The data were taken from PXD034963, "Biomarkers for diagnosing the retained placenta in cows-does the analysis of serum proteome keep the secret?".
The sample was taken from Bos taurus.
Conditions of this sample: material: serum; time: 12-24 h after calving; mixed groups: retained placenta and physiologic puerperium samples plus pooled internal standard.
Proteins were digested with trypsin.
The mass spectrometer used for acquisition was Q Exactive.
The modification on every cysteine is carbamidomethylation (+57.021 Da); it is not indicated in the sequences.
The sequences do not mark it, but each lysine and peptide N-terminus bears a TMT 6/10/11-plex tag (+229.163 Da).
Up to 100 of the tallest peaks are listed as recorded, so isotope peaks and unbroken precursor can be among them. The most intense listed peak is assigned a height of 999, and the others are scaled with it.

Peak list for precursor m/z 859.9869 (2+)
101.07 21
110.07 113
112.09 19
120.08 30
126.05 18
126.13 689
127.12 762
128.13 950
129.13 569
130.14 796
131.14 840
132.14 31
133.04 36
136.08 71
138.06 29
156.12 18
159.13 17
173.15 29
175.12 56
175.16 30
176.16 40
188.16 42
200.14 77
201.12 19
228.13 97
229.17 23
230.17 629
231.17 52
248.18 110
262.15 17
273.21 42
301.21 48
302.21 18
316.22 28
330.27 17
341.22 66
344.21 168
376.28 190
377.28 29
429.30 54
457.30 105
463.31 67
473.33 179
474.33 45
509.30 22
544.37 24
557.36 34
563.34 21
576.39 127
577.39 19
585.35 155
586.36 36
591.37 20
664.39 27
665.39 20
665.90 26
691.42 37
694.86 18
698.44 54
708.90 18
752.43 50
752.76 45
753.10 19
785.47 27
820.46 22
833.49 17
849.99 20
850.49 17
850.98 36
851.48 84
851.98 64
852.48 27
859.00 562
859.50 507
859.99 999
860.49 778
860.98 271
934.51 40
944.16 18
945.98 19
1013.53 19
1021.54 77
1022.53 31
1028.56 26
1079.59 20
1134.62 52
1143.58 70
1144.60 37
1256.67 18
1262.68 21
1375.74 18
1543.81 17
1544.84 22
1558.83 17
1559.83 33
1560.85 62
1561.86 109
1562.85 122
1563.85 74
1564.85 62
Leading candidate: NLQISNEDLSK
ID confidence: 99%
Mods: only the fixed ones; Chemical formula: C68[13C]8H129N17[15N]2O25; Error: -1.4 ppm; Matched intensity: 71%; Source protein: Glycosylation-dependent cell adhesion molecule 1 (GLYCAM1, P80195); Measured neutral mass: 1717.959 Da; Stretches of unproven order: none
Annotation:
101.07,Q immonium
126.13,tag reporter
127.12,tag reporter
128.13,tag reporter
129.13,tag reporter
130.14,tag reporter
131.14,tag reporter
132.14,tag reporter isotope
230.17,intact tag
231.17,intact tag isotope
316.22,a1
344.21,b1
376.28,y1
377.28,y1 isotope
429.30,a2
457.30,b2
463.31,y2
557.36,a3
576.39,y3
577.39,y3 isotope
585.35,b3
586.36,b3 isotope
691.42,y4
698.44,b4
785.47,b5
820.46,y5
850.98,p-H2O++
851.48,p-NH3++
851.98,p-NH3++ isotope
852.48,p-NH3++ 2nd isotope
859.99,p++
860.49,p++ isotope
934.51,y6
1021.54,y7
1022.53,y7 isotope
1028.56,b7
1134.62,y8
1143.58,b8
1144.60,b8 isotope
1256.67,b9
1262.68,y9